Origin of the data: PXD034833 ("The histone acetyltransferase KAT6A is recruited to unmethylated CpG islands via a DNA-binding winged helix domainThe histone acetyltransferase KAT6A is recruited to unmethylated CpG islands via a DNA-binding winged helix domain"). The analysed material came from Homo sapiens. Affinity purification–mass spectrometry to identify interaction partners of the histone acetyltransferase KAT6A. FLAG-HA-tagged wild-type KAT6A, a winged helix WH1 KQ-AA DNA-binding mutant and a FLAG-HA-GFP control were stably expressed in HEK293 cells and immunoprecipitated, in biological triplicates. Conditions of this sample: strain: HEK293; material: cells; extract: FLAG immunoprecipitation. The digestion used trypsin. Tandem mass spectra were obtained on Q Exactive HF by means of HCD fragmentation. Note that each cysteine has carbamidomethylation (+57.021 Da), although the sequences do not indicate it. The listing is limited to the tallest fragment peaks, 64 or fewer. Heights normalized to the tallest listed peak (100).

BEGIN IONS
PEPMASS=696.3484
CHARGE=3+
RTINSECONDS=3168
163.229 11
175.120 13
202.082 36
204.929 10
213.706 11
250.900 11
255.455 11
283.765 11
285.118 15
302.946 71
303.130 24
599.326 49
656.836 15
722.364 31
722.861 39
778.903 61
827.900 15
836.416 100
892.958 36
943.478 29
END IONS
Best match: SNTLDIMDGRINHSSSLAR, 0.90
Modified residues: none
Formula: C84H143N29O31S
Precursor mass error: +0.4 ppm
Intensity explained: 77%
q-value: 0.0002
Protein: Protein furry homolog-like (FRYL, O94915)
Residues: 1957-1975
Taxon: Homo sapiens
Residues whose order the peaks leave open: S1-N2, G9-A18
Assignments:
175.120 y1+ +R
599.326 y11++
656.836 y12++ +D
722.364 y13++ +M
778.903 y14++ +I
836.416 y15++ +D
892.958 y16++ +L
943.478 y17++ +T
202.082 b2+ +SN
303.130 b3+ +T
827.900 y15-NH3++
285.118 b3-H2O+
722.861 y13++ isotope